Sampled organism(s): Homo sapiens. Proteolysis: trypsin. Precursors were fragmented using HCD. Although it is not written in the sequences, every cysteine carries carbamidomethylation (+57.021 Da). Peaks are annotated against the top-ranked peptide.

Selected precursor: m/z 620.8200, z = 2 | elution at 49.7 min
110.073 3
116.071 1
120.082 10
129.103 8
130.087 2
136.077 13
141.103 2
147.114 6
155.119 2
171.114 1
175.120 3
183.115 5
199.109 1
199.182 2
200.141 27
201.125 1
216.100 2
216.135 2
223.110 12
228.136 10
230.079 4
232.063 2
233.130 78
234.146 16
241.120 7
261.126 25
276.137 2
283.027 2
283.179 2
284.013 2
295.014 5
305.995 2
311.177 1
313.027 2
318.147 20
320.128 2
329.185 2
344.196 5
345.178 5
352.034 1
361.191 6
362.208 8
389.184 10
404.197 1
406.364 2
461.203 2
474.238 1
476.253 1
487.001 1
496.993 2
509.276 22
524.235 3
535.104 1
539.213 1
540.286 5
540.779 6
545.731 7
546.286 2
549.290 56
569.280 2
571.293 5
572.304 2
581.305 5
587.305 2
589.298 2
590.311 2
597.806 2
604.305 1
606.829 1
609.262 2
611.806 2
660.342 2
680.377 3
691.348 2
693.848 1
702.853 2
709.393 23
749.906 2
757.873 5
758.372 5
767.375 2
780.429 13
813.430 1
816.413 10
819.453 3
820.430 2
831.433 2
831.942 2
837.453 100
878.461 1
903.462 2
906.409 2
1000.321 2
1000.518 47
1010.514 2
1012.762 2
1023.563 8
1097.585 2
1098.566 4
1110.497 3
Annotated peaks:
* 147.114 = y1 +K
* 234.146 = y2 +S
* 362.208 = y3 +Q
* 509.276 = y4 +F
* 709.393 = y6 +SI
* 780.429 = y7 +A
* 837.453 = y8 +G
* 1000.518 = y9 +Y
* 549.290 = y10 2+ +P
* 241.120 = b2 +[Acetyl]-TP
* 461.203 = b4 +YG
* 129.103 = y1-H2O
* 130.087 = y1-NH3
* 216.135 = y2-H2O
* 344.196 = y3-H2O
* 345.178 = y3-NH3
* 820.430 = y8-NH3
* 540.286 = y10-H2O 2+
* 540.779 = y10-NH3 2+
* 223.110 = b2-H2O
* 116.071 = a1
* 183.115 = internal SI-H2O
* 201.125 = internal SI
* 216.100 = internal QS
* 233.130 = internal PY-CO
* 261.126 = internal PY
* 276.137 = internal FQ
* 318.147 = internal PYG
* 329.185 = internal GASI
* 389.184 = internal PYGA
* 476.253 = internal SIFQ
* 589.298 = internal PYGASI
* 120.082 = Imm-F
* 136.077 = Imm-Y
Sequences that fit:
* [Acetyl]-TPYGASIFQSK	confident, 99%
Chemical formula: C57H85N13O18
Mass error: +9.6 ppm
Precursor neutral mass: 1239.625 Da
Order not fixed by the main ion series: S6-I7